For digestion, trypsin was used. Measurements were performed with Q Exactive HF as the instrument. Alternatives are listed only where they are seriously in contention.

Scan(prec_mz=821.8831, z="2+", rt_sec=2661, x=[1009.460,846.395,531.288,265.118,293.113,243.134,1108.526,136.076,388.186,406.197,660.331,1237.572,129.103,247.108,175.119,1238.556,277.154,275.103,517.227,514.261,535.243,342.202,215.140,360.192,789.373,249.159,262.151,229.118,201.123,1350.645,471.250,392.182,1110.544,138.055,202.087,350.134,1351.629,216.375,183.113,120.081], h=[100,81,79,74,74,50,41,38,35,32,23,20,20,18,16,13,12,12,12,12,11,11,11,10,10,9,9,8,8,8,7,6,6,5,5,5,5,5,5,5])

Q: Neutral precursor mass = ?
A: The value is 1641.752 Da, the product of (m/z − 1.00728) and 2.

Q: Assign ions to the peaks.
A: 175.12 (y1 +R); 262.15 (y2 +S); 531.29 (y5 +PAT); 660.33 (y6 +E); 789.37 (y7 +E); 846.40 (y8 +G); 1009.46 (y9 +Y); 1108.53 (y10 +V); 1237.57 (y11 +E); 1350.65 (y12 +L); 293.11 (b2 +EY); 406.20 (b3 +L); 535.24 (b4 +E); 514.26 (y5-NH3); 275.10 (b2-H2O); 388.19 (b3-H2O); 517.23 (b4-H2O); 265.12 (a2); 201.12 (internal EV-CO); 215.14 (internal LE-CO); 229.12 (internal EV); 243.13 (internal LE); 249.16 (internal YL-CO); 277.15 (internal YL); 342.20 (internal LEV); 350.13 (internal YGE); 392.18 (internal EVY); 136.08 (Imm-Y)

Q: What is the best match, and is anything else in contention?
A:
* EYLEVYGEEPATSR (0.99)